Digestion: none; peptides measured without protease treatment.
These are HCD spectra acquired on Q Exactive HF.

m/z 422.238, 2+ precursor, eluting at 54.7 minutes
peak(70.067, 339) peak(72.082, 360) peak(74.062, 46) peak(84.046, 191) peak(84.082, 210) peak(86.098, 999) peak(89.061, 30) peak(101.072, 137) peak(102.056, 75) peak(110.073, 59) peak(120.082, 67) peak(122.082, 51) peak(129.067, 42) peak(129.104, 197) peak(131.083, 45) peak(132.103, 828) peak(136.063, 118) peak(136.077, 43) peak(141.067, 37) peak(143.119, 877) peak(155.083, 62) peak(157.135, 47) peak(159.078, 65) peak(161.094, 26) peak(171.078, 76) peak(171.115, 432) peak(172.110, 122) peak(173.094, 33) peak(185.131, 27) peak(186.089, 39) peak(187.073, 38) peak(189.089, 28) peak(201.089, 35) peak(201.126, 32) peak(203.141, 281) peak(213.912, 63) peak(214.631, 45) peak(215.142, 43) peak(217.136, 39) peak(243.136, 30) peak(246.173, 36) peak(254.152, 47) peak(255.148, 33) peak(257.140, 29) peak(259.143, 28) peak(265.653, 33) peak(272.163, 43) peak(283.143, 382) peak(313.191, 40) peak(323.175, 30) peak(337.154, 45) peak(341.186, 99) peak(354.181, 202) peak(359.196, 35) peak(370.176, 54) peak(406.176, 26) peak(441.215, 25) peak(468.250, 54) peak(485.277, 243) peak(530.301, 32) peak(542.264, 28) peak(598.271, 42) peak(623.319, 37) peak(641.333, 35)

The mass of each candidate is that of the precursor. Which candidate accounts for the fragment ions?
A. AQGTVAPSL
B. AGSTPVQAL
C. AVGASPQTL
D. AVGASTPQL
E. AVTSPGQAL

E. Totals of matched b and y ions: 1 for A, 4 for B, 2 for C, 2 for D and 7 for E.

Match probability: 99%
Fragment ions:
86.10: imm(L/I)
143.12: a2
132.10: y1
171.12: b2
283.14: int. PGQ
72.08: imm(V)
70.07: imm(P)
203.14: y2
485.28: y5
354.18: int. PGQA
84.05: imm(Q-NH3)
101.07: imm(Q)
341.19: b4-H2O
171.08: int. TS-H2O
155.08: int. PG
370.18: int. SPGQ
468.25: y5-NH3
254.15: b3-H2O
74.06: imm(T)
272.16: b3
313.19: y3-H2O
186.09: int. GQ
623.32: b7-H2O
359.20: b4
641.33: b7
201.13: int. VT
189.09: int. TS
185.13: y2-H2O
161.09: int. TS-CO